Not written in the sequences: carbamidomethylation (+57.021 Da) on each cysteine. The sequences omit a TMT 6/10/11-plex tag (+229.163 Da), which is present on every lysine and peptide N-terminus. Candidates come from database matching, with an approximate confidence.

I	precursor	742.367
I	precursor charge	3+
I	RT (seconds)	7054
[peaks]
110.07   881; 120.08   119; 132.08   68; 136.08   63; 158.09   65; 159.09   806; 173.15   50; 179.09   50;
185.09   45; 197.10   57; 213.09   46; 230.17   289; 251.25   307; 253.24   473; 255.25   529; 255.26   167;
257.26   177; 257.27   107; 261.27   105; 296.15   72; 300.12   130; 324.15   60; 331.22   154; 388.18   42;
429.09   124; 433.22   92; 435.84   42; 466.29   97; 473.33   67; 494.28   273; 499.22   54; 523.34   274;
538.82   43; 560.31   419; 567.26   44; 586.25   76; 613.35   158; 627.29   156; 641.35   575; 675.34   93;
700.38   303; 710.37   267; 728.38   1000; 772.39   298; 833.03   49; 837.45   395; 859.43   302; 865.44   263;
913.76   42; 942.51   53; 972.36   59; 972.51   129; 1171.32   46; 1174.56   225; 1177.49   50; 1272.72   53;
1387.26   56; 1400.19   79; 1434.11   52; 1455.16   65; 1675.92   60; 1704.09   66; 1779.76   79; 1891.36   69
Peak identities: 110.07 immonium H, 120.08 immonium F, 136.08 immonium Y, 158.09 y(1)-NH3, 159.09 immonium W, 185.09 internal SP, 213.09 internal PD, 230.17 intact tag, 296.15 internal HW-CO, 300.12 internal SPD, 324.15 internal HW, 331.22 b(1), 433.22 b(5)²⁺, 466.29 a(2), 494.28 b(2), 499.22 internal PDSAQ, 560.31 y(5), 613.35 a(3), 627.29 b(8)²⁺, 641.35 b(3), 675.34 y(6), 700.38 a(4), 710.37 b(4)-H2O, 728.38 b(4), 772.39 y(7), 837.45 a(5), 859.43 y(8), 865.44 b(5), 972.51 y(9), 1174.56 y(11)
Top hit: TYFSHWSDLSPDSAQVR
Posterior probability: 99%
PTMs: only the fixed ones; Calculated mass: 2224.0752 Da; Bond coverage: 11 of 16; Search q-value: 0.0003; Protein: Hemoglobin subunit alpha-A (A0A3Q2D3G2); Measured neutral mass: 2224.079 Da

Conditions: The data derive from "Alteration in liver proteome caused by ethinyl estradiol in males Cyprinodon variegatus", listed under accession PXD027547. The sample under study is from Cyprinodon variegatus. Sample conditions: run type: fraction series; material: liver; sex: male; TMT mix: 5 ethinyl estradiol 100 ng/L pools and 5 solvent control (DMSO) pools; time: 7 days exposure. Protein digestion was performed with trypsin. Note that the instrument was LTQ Orbitrap Elite.